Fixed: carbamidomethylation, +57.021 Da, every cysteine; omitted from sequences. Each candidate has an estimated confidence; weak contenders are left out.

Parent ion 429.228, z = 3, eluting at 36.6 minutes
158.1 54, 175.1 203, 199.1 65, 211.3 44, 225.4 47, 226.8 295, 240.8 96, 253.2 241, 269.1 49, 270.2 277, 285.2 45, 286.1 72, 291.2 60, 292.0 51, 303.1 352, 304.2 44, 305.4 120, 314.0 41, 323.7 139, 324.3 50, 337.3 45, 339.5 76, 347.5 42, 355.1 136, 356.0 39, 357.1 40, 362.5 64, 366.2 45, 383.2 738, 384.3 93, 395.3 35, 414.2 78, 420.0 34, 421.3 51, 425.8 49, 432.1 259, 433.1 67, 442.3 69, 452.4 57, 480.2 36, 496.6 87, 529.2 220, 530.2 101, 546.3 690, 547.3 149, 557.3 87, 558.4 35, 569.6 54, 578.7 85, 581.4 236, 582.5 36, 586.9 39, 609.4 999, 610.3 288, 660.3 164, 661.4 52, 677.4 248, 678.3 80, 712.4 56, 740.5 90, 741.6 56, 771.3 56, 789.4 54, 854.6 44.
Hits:
1. LRIPEMNEQR, 99%
Source protein: Ribosome-recycling factor (frr, A9W4H6) | Organism: Methylorubrum extorquens | Neutral mass: 1284.662 Da | Residues whose order the peaks leave open: none
Fragment annotation:
158.1 54 y1-NH3, 175.1 203 y1, 199.1 65 ?, 211.3 44 ?, 225.4 47 ?, 226.8 295 ?, 240.8 96 b4++, 253.2 241 b2-NH3, 269.1 49 ?, 270.2 277 b2, 285.2 45 y2-H2O, 286.1 72 ?, 291.2 60 ?, 292.0 51 ?, 303.1 352 y2, 304.2 44 ?, 305.4 120 b5++, 314.0 41 ?, 323.7 139 ?, 324.3 50 ?, 337.3 45 ?, 339.5 76 ?, 347.5 42 ?, 355.1 136 a3, 356.0 39 ?, 357.1 40 ?, 362.5 64 ?, 366.2 45 ?, 383.2 738 b3, 384.3 93 b3 isotope, 395.3 35 ?, 414.2 78 y3-H2O, 420.0 34 ?, 421.3 51 ?, 425.8 49 ?, 432.1 259 y3, 433.1 67 y3 isotope, 442.3 69 ?, 452.4 57 ?, 480.2 36 ?, 496.6 87 ?, 529.2 220 y4-NH3, 530.2 101 y4-NH3 isotope, 546.3 690 y4, 547.3 149 y4 isotope, 557.3 87 ?, 558.4 35 ?, 569.6 54 ?, 578.7 85 ?, 581.4 236 ?, 582.5 36 ?, 586.9 39 y9++, 609.4 999 b5, 610.3 288 b5 isotope, 660.3 164 ?, 661.4 52 ?, 677.4 248 y5, 678.3 80 y5 isotope, 712.4 56 ?, 740.5 90 b6, 741.6 56 b6 isotope, 771.3 56 ?, 789.4 54 ?, 854.6 44 b7.

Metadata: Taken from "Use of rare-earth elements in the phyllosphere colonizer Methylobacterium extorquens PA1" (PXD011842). Biological source: Methylorubrum extorquens PA1. The peptides result from digestion with trypsin. Fragmentation by HCD; spectra measured on Orbitrap Fusion. MS2 resolution: low (0.5 m/z tolerance).